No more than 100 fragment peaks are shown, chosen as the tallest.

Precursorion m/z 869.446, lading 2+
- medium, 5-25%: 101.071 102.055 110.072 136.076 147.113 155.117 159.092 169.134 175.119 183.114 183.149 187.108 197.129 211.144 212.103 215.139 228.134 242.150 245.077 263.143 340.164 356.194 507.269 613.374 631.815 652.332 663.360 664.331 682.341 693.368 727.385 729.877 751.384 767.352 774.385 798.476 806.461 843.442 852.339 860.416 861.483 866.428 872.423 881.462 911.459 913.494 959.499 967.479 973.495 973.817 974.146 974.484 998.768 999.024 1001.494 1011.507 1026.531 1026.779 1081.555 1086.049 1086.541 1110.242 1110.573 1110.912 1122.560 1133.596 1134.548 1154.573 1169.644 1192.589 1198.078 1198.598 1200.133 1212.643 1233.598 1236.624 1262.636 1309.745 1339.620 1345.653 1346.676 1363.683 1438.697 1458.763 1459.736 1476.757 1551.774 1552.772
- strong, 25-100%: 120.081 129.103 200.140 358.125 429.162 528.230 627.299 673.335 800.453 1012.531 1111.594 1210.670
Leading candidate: [+42.0106]-ADEAVVVPDPTQIDVK (very likely, 90%)
Formula: C76H124N18O28
Calculated mass: 1736.8832 Da
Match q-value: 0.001
Observed mass: 1736.877 Da
Order not fixed by the main ion series: A1-E3, P8-D9, P10-V15
Fragment assignments:
* 101.071 = imm Q
* 102.055 = imm E
* 129.103 = y_1-H2O
* 147.113 = y_1
* 358.125 = b_3
* 429.162 = b_4
* 528.230 = b_5
* 627.299 = b_6
* 652.332 = int(PDPTQI)
* 800.453 = y_7
* 1012.531 = y_9
* 1111.594 = y_10
* 1210.670 = y_11
* 1309.745 = y_12

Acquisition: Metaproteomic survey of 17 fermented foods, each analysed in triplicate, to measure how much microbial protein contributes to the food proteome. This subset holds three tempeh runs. Conditions of this sample: material: tempeh; extract: SDS lysate, S-Trap tryptic peptides. The digest was prepared with trypsin. Precursors were fragmented using HCD; instrument: Orbitrap Exploris 480.